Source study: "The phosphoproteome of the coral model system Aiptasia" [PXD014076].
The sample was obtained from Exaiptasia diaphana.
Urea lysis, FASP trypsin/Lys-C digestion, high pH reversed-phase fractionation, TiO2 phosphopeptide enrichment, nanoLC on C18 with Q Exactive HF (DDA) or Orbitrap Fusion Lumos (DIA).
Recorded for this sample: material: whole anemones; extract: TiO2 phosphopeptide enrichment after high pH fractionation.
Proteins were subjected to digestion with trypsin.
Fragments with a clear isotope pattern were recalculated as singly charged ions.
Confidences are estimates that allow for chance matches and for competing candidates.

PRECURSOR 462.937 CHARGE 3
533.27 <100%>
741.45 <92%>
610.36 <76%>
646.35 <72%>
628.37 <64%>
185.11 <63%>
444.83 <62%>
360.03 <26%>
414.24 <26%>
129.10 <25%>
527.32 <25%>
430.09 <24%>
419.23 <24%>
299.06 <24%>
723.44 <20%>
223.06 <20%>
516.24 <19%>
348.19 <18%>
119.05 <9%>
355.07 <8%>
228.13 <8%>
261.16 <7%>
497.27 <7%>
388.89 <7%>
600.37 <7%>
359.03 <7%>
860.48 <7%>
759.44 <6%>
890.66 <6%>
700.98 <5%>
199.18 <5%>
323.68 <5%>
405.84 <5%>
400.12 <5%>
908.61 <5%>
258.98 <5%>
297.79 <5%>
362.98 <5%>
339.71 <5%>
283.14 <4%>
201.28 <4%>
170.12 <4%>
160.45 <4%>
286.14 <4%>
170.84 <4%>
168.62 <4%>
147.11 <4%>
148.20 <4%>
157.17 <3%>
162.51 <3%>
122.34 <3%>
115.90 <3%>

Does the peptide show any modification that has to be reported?
None.

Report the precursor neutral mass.
1385.789 Da; that is (m/z − 1.00728) times 3.

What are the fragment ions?
y1 at 147.11 | y2 at 261.16 | y3 at 348.19 | y4 at 419.23 | y5 at 533.27 | y6 at 646.35 | y6²⁺ at 323.68 | y7 at 759.44 | b4 at 414.24 | b5 at 527.32 | b6 at 628.37 | b7 at 741.45 | y1-H2O at 129.10 | y5-NH3 at 516.24 | b3-H2O at 283.14 | b6-H2O at 610.36 | b7-H2O at 723.44 | a6 at 600.37 | int LN at 228.13 | int GDI at 286.14

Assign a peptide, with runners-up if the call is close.
KGDILTLLNASNK
Posterior probability: 99%
Runners-up: n/a

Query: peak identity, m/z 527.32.
Assignment for m/z 527.32: b5, i.e. the first 5 residues (KGDIL), charge 1+.

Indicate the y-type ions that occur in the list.
y1, y2, y3, y4, y5, y6 and y7.